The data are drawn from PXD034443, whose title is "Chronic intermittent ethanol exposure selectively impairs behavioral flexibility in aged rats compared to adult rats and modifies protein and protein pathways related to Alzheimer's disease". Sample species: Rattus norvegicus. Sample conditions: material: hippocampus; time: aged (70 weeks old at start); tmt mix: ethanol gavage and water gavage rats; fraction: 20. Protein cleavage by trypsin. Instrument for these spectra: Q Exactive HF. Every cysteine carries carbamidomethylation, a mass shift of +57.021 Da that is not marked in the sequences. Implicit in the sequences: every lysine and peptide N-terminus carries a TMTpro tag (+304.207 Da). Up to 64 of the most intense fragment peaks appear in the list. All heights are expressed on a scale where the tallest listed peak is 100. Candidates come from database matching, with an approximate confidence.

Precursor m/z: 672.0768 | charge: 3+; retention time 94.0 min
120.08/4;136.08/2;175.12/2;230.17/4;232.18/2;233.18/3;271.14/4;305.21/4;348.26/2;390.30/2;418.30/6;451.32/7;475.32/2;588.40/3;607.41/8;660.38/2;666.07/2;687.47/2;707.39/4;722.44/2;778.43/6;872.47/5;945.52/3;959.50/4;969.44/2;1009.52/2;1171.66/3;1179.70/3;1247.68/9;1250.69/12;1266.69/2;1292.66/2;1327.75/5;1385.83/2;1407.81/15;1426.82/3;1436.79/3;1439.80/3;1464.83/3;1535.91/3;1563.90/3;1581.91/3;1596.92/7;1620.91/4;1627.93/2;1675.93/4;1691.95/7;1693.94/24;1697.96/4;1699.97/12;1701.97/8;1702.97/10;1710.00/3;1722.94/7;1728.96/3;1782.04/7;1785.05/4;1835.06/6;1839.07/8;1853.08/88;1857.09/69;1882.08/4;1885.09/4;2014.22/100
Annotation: none made
Interpretation: unidentified